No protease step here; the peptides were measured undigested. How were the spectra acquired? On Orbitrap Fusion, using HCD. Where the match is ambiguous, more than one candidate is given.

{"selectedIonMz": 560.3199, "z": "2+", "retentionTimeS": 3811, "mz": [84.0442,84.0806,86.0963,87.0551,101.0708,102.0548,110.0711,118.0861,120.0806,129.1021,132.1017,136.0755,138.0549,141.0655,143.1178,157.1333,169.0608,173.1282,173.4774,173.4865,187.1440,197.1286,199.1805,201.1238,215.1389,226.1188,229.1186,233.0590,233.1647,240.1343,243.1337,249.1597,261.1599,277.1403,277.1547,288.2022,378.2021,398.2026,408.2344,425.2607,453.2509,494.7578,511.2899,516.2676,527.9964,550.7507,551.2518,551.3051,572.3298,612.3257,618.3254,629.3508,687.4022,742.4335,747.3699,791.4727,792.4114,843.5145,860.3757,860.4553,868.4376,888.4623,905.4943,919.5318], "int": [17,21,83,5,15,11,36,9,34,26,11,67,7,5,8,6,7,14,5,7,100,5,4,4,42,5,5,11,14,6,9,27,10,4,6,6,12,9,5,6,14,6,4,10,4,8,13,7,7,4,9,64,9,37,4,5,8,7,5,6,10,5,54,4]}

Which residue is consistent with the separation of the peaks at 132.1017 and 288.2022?
Difference 156.1005, in line with arginine (R) (residue mass 156.1011).

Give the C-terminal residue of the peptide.
Leucine or isoleucine [L/I].

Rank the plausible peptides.
TLYLGFHRL - 99%

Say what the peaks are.
86.0963 imm. L/I, 110.0711 imm. H, 120.0806 imm. F, 132.1017 y(1), 136.0755 imm. Y, 187.1440 a(2), 197.1286 b(2)-H2O, 215.1389 b(2), 249.1597 internal-LY-CO, 277.1547 internal-LY, 288.2022 y(2), 378.2021 b(3), 408.2344 y(3)-NH3, 425.2607 y(3), 453.2509 y(7)^2, 572.3298 y(4), 612.3257 y(5)-NH3, 629.3508 y(5), 742.4335 y(6), 888.4623 y(7)-NH3, 905.4943 y(7)

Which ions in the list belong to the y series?
y1, y2, y3, y4, y5, y6 and y7.

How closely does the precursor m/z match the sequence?
The theoretical m/z is 560.3191, which gives an error of +1.4 ppm.

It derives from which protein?
Ubiquitin conjugation factor E4 A (UBE4A, Q14139), residues 517 to 525.

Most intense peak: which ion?
m/z 187.1440 = a(2); the first 2 residues (TL), charge 1+, minus CO.